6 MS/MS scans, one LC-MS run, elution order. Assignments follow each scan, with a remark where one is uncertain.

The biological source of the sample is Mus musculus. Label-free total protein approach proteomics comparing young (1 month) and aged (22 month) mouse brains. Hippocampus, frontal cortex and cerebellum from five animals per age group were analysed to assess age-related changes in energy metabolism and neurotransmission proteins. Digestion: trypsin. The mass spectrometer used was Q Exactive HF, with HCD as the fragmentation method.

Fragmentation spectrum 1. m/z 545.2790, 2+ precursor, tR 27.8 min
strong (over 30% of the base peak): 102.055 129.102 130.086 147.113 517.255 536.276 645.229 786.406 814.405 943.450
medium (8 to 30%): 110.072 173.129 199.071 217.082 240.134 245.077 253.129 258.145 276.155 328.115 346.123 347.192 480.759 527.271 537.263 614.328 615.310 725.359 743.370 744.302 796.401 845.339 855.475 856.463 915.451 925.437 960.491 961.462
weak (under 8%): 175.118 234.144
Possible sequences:
  ESLREQAEK | 99%
Identified fragments:
y1	147.11
y2	276.16
y3	347.19
y8^2	480.76
b2	217.08
b5	615.31
b6	743.37
b7	814.41
b8	943.45
y1-18	129.10
y1-17	130.09
y2-18	258.15
y7-18	855.48
b2-18	199.07
b6-18	725.36
b7-18	796.40
b8-18	925.44
a1	102.06
a7	786.41
a8	915.45
precursor-18^2	536.28

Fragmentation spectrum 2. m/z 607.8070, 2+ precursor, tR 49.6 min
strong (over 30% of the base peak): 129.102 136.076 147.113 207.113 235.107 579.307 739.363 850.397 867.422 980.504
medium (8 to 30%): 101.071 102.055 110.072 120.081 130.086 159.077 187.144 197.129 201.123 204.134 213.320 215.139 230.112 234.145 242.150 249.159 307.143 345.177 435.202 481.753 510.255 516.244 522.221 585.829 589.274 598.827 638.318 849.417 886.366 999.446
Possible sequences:
  AYIQTQFESK | 99%
Identified fragments:
y1	147.11
y2	234.15
y4	510.26
y5	638.32
y6	739.36
y7	867.42
y8	980.50
b2	235.11
y1-18	129.10
y1-17	130.09
y3-18	345.18
y7-18	849.42
y7-17	850.40
y8-18^2	481.75
a2	207.11
QT internal	230.11
IQ internal	242.15
imm(Q)	101.07
imm(E)	102.06
imm(F)	120.08
imm(Y)	136.08

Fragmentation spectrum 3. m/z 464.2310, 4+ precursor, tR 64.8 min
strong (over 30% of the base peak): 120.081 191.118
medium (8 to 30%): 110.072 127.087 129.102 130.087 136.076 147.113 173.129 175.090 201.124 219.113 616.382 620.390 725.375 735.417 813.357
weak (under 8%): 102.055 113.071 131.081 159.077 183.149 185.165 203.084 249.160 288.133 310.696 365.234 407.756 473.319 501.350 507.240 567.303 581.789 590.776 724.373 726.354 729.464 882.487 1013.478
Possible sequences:
  AFSYRQ(+0.98)M(+15.99)AFDFARVK | 80%
  AFSYRQM(+15.99)AFDFARVK isolated at M+1 | 5%
Identified fragments (top candidate):
y1	147.11
y4	473.32
y5	620.39
y5^2	310.70
y6	735.42
y7	882.49
b2	219.11
y1-18	129.10
y1-17	130.09
b3-18	288.13
a2	191.12
imm(F)	120.08
imm(Y)	136.08

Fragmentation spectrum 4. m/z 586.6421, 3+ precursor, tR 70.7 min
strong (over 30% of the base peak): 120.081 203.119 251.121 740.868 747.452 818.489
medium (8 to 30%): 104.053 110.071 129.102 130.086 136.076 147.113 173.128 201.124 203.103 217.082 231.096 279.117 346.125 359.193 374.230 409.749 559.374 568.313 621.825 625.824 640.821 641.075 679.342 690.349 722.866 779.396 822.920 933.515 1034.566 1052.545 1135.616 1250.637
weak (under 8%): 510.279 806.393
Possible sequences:
  LSSLDGDLSGRYYALK | 90%
Identified fragments:
y1	147.11
y11^2	621.83
y12^2	679.34
y14^2	779.40
y15^2	822.92
b2	201.12
b15^2	806.39
y1-18	129.10
y1-17	130.09
b14-18^2	740.87
a2	173.13
imm(Y)	136.08

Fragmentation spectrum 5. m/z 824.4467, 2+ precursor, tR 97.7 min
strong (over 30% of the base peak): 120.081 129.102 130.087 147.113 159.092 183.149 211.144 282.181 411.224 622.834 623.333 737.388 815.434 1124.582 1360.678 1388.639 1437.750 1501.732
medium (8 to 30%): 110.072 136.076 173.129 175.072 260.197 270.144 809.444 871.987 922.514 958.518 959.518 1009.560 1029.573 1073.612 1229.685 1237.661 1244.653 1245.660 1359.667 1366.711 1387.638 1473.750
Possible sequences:
  PLAEIDSIELSYGIK | 99%
Identified fragments:
y1	147.11
y2	260.20
y7	809.44
y9	1009.56
y10	1124.58
y11	1237.66
y12	1366.71
y13	1437.75
b2	211.14
b3	282.18
b4	411.22
y1-18	129.10
y1-17	130.09
a2	183.15
precursor-18^2	815.43
imm(Y)	136.08

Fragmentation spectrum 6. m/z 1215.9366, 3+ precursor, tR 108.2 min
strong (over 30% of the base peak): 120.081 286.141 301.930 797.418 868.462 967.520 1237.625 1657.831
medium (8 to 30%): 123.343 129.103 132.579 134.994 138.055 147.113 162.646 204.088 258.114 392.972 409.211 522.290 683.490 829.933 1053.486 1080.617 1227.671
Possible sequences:
  DGLISYQEFLAFESVLCAPDSMFIVAFQLFDK isolated at M+2 | 90%
Identified fragments:
y1	147.11
y3	409.21
y4	522.29
y6	797.42
y7	868.46
y8	967.52
y9	1080.62
y10	1227.67
y14	1657.83
b3	286.14
b9	1053.49
b11	1237.63
y1-18	129.10
imm(F)	120.08